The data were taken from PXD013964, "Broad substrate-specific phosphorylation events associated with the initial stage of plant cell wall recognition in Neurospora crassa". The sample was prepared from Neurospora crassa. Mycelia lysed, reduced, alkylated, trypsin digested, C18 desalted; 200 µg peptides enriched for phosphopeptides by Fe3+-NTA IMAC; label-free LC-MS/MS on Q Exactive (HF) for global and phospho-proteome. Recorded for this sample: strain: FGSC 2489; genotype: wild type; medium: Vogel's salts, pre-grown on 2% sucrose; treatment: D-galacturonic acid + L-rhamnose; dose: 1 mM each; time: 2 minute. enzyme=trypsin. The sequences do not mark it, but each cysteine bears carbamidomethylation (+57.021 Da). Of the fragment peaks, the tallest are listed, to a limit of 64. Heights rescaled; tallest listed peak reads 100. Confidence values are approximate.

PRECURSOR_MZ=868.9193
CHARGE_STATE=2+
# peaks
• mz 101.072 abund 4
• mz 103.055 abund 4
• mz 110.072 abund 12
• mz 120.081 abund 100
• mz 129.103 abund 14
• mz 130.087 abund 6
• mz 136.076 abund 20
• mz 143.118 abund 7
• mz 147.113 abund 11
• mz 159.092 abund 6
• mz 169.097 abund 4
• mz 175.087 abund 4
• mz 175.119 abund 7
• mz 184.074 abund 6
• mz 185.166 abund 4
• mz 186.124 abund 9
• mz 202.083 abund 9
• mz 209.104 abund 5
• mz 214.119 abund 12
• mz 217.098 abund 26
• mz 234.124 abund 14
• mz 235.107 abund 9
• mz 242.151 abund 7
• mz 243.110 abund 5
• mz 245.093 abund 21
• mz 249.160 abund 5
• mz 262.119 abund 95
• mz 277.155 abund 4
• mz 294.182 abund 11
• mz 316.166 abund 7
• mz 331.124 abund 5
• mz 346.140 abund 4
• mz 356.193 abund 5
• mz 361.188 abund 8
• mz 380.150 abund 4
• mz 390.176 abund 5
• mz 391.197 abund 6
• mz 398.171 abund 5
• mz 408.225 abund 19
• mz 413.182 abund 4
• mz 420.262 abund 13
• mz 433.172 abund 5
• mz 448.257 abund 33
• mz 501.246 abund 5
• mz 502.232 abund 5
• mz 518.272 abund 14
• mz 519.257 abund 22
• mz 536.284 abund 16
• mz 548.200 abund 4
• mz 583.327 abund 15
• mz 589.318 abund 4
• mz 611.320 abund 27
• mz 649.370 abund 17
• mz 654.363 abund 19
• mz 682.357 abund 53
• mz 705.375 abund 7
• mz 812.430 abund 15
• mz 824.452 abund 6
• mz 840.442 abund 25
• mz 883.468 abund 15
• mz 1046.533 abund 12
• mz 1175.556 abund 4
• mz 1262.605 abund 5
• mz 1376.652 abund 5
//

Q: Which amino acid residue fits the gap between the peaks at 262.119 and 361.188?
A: That is a gap of 99.069, so it matches valine (V) (residue mass 99.068).

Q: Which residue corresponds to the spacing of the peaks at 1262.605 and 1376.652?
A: A gap of 114.047 fits asparagine (N), residue mass 114.043.

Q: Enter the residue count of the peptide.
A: Peptide length = 14 residues.

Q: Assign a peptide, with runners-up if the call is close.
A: FNVNSEYAYIQNFK
Reliability: 99%

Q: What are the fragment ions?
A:
120.081 imm(F)
262.119 b2
519.257 y4-NH3
245.093 b2-NH3
136.076 imm(Y)
408.225 y3
649.370 y5
536.284 y4
812.430 y6
883.468 y7
234.124 a2
129.103 y1-H2O
518.272 y4-H2O
214.119 internal NV
1046.533 y8
294.182 y2
147.113 y1
186.124 internal NV-CO
235.107 internal YA
202.083 internal NS
361.188 b3
242.151 internal IQ
184.074 internal NS-H2O
130.087 y1-NH3
391.197 y3-NH3
398.171 internal YAY
243.110 internal QN
1262.605 y10
390.176 internal QNF
331.124 internal NSE
356.193 internal IQN
1376.652 y11
277.155 y2-NH3
101.072 imm(Q)

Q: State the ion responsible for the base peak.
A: That peak, m/z 120.081, is imm(F): the immonium ion of phenylalanine.

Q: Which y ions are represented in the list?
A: y1, y2, y3, y4, y5, y6, y7, y8, y10 and y11.

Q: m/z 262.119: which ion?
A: The m/z 262.119 peak is b2, meaning the first 2 residues (FN), charge 1+.